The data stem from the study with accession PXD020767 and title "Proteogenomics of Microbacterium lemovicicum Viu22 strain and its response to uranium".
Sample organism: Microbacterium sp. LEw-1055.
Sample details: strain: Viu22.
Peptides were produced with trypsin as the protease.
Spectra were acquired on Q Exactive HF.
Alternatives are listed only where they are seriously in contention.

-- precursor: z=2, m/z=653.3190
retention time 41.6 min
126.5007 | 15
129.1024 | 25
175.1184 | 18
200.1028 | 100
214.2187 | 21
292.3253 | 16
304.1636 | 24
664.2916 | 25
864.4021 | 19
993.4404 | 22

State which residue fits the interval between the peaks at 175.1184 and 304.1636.
The spacing of 129.0452 matches glutamate (E), whose residue mass is 129.0426.

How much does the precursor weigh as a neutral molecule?
M = (m/z − 1.00728) × 2 = 1304.623 Da.

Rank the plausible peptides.
#1 AQIESLASSDER (confident, 99%)

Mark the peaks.
175.1184 [y1]; 304.1636 [y2]; 664.2916 [y6]; 864.4021 [y8]; 993.4404 [y9]; 200.1028 [b2]

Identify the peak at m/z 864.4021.
m/z 864.4021 = y8; the last 8 residues (SLASSDER), charge 1+.